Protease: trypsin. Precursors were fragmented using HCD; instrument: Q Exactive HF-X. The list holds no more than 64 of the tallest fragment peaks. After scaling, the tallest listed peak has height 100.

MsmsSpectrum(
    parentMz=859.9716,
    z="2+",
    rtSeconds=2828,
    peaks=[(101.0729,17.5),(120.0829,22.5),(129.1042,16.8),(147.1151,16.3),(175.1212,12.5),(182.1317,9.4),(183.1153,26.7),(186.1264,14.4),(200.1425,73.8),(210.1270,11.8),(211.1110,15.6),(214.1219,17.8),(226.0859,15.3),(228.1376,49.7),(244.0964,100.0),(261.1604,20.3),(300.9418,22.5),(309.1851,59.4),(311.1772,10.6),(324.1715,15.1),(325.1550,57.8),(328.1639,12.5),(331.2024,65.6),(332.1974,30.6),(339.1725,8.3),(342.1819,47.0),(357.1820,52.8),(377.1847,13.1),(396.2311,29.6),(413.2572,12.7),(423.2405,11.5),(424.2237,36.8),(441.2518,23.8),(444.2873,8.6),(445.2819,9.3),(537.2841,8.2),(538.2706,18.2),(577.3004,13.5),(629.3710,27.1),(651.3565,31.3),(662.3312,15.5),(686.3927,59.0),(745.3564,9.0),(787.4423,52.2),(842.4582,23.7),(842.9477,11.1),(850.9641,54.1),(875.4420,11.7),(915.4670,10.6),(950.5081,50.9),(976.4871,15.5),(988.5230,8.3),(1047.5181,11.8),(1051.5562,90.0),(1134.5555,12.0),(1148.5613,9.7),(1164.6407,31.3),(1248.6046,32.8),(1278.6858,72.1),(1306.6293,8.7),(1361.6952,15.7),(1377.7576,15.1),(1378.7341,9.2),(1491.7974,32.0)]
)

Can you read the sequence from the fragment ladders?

Precursor: m/z 859.9716; charge: 2+; neutral mass: 1717.929 Da.

y ladder, starting at 19.018 for water plus a proton, read from the C-terminus:
y1 147.1151: +128.0973 = K
y2 261.1604: +114.0453 = N
y3 332.1974: +71.0370 = A
y4 445.2819: +113.0845 = L/I
y6 629.3710: +184.0891 = tentatively P + S, order unknown
y7 686.3927: +57.0217 = G
y8 787.4423: +101.0496 = T
y9 950.5081: +163.0658 = Y
y10 1051.5562: +101.0481 = T
y11 1164.6407: +113.0845 = L/I
y12 1278.6858: +114.0451 = N
y13 1377.7576: +99.0718 = V
y14 1491.7974: +114.0398 = N
Final y -> MH+: 227.14 = tentatively A + R, or L/I + N, or Q + V, order unknown

b ladder, read from the N-terminal end, beginning with a proton (1.007):
b2 228.1376: +227.1303 = tentatively A + R, or L/I + N, or Q + V, order unknown
b3 342.1819: +114.0443 = N
b4 441.2518: +99.0699 = V

Reading, N- to C-terminus: [227.1303]NVNLTYTG[184.0891]LANK (unresolved stretches are given as masses). L = Leu or Ile.

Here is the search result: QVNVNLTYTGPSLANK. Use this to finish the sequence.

- QV: calculated 227.127, observed 227.1303
- PS: calculated 184.085, observed 184.0891
Total: 1717.900 Da calculated, 1717.929 Da from the precursor.

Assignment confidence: 99%
Ion assignments:
1051.5562 y10
200.1425 a2
1278.6858 y12
686.3927 y7
325.1550 b3-NH3
850.9641 precursor-H2O 2+
787.4423 y8
950.5081 y9
228.1376 b2
342.1819 b3
424.2237 b4-NH3
1491.7974 y14
1164.6407 y11
651.3565 b6-NH3
332.1974 y3
629.3710 y6
441.2518 b4
261.1604 y2
538.2706 b5-NH3
214.1219 internal VN
101.0729 a1
129.1042 y1-H2O
147.1151 y1
211.1110 b2-NH3
1377.7576 y13
324.1715 b3-H2O
186.1264 internal VN-CO
413.2572 a4
328.1639 internal NVN
210.1270 b2-H2O
423.2405 b4-H2O
915.4670 b8-NH3
445.2819 y4
537.2841 b5-H2O